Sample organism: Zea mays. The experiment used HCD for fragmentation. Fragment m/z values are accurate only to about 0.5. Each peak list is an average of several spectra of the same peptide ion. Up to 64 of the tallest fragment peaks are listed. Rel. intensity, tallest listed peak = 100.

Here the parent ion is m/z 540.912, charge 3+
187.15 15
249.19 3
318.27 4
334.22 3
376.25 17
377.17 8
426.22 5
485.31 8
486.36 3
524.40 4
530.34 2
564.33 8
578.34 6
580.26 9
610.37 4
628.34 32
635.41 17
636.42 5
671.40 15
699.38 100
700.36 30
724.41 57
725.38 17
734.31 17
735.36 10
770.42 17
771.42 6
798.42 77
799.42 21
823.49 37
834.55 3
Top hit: M(+15.99)EHVDAVVSDPDYK
Confidence: 90%
Theoretical neutral mass: 1619.7137 Da
Marked peaks: 249.19 a2, 485.31 a4, 610.37 b5-H2O, 628.34 b5, 671.40 a6, 699.38 b6, 700.36 b6 13C, 724.41 y6, 725.38 y6 13C, 770.42 a7, 798.42 b7, 799.42 b7 13C, 823.49 y7